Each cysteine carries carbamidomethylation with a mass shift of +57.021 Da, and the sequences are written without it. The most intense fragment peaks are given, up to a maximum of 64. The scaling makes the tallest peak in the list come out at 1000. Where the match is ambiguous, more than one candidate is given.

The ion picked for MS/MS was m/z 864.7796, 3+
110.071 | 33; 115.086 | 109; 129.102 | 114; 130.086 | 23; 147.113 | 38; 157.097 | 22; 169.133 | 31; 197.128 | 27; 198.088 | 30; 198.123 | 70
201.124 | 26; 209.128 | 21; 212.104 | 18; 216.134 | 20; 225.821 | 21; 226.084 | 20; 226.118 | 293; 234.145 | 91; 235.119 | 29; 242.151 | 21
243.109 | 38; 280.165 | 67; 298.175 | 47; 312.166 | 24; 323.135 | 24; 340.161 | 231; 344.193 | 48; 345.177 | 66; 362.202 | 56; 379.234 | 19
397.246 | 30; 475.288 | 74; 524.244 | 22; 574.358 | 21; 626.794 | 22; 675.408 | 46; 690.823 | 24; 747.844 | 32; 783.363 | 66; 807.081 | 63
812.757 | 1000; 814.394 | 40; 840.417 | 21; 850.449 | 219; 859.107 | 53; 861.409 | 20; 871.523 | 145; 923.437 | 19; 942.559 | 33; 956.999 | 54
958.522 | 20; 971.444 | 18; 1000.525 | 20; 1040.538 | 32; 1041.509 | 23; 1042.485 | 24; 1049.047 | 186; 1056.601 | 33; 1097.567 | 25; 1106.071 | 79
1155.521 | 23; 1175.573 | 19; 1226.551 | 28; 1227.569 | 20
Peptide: [Carbamyl]-IPQNPSPHTHQQQNAPVTVIQSK - 85%
Monoisotopic mass: 2591.3204 Da | Precursor error: -1.3 ppm | Source protein: AT-rich interactive domain-containing protein 2 (ARID2, Q68CP9) | Residues: 684-706 | Precursor neutral mass: 2591.317 Da
Peak assignments:
- 110.071: Imm-H
- 129.102: a1
- 130.086: y1-NH3
- 147.113: y1
- 157.097: b1
- 216.134: y2-H2O
- 234.145: y2
- 280.165: internal PVT-H2O
- 298.175: internal PVT
- 340.161: internal PQN
- 344.193: y3-H2O
- 345.177: y3-NH3
- 362.202: y3
- 397.246: internal PVTV
- 475.288: y4
- 524.244: internal PQNPS
- 574.358: y5
- 675.408: y6
- 859.107: prec-NH3+++
- 861.409: b15++
- 871.523: y8
- 942.559: y9
- 956.999: y17++
- 1000.525: y18++
- 1040.538: y19-NH3++
- 1049.047: y19++
- 1056.601: y10
- 1097.567: y20-NH3++
- 1106.071: y20++

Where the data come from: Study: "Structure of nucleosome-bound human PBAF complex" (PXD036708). Sample from Homo sapiens. Sample details: strain: Expi293F; material: purified recombinant PBAF complex bound to acetylated nucleosome; treatment: DSS cross-linking with ADP-BeF3. Enzyme: trypsin. Precursors were fragmented using HCD; instrument: Q Exactive.